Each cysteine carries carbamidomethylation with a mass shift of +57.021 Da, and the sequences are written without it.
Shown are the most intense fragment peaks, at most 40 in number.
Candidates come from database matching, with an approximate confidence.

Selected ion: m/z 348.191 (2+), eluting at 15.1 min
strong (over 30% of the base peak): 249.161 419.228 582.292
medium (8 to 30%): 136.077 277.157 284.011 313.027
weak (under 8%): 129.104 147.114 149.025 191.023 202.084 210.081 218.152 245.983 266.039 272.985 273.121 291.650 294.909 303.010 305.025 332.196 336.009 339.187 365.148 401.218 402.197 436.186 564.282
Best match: IYSNAK
Confidence in the match: very strong
Modified residues: none | Elemental formula: C31H50N8O10 | Calculated mass: 694.3650 Da | Explained intensity: 87%
Matched peaks: [(129.10, "y1-H2O"), (136.08, "immonium Y"), (147.11, "y1"), (202.08, "internal SN"), (218.15, "y2"), (249.16, "a2"), (273.12, "internal SNA"), (277.16, "b2"), (291.65, "y5++"), (332.20, "y3"), (339.19, "parent-H2O++"), (365.15, "internal YSN"), (401.22, "y4-H2O"), (402.20, "y4-NH3"), (419.23, "y4"), (436.19, "internal YSNA"), (564.28, "y5-H2O"), (582.29, "y5")]

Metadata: This sample is of Homo sapiens origin. Cleavage enzyme: trypsin. The peptide ions were fragmented by HCD.